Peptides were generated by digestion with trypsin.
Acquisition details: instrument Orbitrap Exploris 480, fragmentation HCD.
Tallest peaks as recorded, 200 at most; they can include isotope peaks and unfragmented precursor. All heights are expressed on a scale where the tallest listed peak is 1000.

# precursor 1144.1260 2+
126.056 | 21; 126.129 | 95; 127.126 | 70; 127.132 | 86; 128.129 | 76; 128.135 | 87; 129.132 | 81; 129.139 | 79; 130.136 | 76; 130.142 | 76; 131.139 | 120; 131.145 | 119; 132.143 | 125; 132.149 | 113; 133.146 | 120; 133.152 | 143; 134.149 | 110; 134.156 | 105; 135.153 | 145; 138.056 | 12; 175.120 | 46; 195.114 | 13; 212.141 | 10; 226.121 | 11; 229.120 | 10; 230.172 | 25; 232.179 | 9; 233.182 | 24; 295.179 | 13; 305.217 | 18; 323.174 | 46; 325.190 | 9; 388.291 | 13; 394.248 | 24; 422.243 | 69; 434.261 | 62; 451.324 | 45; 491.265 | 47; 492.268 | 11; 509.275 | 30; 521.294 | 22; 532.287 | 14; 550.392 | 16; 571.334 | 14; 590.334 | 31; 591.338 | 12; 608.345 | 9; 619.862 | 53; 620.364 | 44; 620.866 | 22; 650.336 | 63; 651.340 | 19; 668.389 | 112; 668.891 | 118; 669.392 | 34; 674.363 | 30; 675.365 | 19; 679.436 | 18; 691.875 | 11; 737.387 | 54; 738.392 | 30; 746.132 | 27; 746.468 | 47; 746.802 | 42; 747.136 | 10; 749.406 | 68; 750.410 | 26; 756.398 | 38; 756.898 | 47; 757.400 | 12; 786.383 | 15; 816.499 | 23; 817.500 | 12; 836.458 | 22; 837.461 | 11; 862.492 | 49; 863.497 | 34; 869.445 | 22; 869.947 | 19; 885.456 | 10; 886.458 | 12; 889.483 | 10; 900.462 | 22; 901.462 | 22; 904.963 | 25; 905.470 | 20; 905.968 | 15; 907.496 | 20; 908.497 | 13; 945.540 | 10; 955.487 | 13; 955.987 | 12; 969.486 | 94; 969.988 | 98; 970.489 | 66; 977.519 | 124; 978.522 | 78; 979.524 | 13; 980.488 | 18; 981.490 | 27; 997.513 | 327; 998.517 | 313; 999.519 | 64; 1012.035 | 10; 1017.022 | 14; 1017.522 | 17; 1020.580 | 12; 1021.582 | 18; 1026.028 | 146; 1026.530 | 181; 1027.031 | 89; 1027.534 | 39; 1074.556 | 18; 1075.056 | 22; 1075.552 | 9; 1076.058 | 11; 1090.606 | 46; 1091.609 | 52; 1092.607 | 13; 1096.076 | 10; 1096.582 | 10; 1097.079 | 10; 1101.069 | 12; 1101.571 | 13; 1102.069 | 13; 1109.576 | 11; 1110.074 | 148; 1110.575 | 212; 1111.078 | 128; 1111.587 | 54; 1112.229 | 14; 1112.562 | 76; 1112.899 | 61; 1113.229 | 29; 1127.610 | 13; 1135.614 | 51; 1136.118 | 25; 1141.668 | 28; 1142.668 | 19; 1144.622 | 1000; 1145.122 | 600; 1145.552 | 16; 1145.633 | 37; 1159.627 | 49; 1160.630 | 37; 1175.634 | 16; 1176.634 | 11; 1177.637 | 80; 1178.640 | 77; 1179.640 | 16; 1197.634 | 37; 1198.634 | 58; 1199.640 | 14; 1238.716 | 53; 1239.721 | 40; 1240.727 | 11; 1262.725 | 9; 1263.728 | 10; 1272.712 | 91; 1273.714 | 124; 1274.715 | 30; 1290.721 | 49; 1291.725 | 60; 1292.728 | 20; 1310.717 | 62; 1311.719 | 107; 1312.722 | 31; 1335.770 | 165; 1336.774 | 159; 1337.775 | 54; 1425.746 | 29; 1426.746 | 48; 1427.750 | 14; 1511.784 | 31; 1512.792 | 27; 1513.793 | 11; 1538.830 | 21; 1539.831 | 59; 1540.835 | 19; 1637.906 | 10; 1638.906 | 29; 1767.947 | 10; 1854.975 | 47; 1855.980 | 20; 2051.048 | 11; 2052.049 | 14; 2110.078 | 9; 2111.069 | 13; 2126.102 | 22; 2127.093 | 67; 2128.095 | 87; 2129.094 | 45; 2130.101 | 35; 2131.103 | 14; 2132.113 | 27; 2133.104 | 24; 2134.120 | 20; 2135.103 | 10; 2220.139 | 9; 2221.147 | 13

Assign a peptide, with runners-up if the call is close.
(tmtpro)-ESEVLDLSIPPEAAATGQR [strong, 90%]

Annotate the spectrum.
175.12 -> y(1); 532.29 -> y(5); 674.36 -> y(7); 900.46 -> y(9); 997.51 -> y(10); 1197.63 -> y(12); 1310.72 -> y(13); 1425.75 -> y(14); 1538.83 -> y(15); 1637.91 -> y(16); 434.26 -> b(1); 521.29 -> b(2); 650.34 -> b(3); 749.41 -> b(4); 862.49 -> b(5); 977.52 -> b(6); 1090.61 -> b(7); 1177.64 -> b(8); 1290.72 -> b(9); 786.38 -> y(8)-NH3; 980.49 -> y(10)-NH3; 1159.63 -> b(8)-H2O; 1272.71 -> b(9)-H2O; 1262.73 -> a(9); 1135.61 -> precursor-NH3 2+; 305.22 -> whole tag; 126.13 -> reporter ion; 127.13 -> reporter ion; 127.13 -> reporter ion; 128.13 -> reporter ion; 128.14 -> reporter ion; 129.13 -> reporter ion; 129.14 -> reporter ion; 130.14 -> reporter ion; 130.14 -> reporter ion; 131.14 -> reporter ion; 131.15 -> reporter ion; 132.14 -> reporter ion; 132.15 -> reporter ion; 133.15 -> reporter ion; 133.15 -> reporter ion; 134.15 -> reporter ion; 134.16 -> reporter ion; 135.15 -> reporter ion; 651.34 -> b(3) 13C; 675.37 -> y(7) 13C; 750.41 -> b(4) 13C; 863.50 -> b(5) 13C; 901.46 -> y(9) 13C; 978.52 -> b(6) 13C; 979.52 -> b(6) 13C2; 998.52 -> y(10) 13C; 999.52 -> y(10) 13C2; 1091.61 -> b(7) 13C; 1092.61 -> b(7) 13C2; 1136.12 -> precursor-NH3 2+ 13C; 1160.63 -> b(8)-H2O 13C; 1178.64 -> b(8) 13C; 1179.64 -> b(8) 13C2; 1263.73 -> a(9) 13C; 1273.71 -> b(9)-H2O 13C; 1274.72 -> b(9)-H2O 13C2; 1291.73 -> b(9) 13C; 1292.73 -> b(9) 13C2; 1426.75 -> y(14) 13C; 1427.75 -> y(14) 13C2

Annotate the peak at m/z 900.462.
m/z 900.462 is labelled y(9), which refers to the last 9 residues (PEAAATGQR), charge 1+.

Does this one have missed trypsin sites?
No missed cleavages.

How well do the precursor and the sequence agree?
The error is +15.1 ppm, given a calculated m/z of 1144.1087.

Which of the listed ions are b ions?
b1, b2, b3, b4, b5, b6, b7, b8 and b9.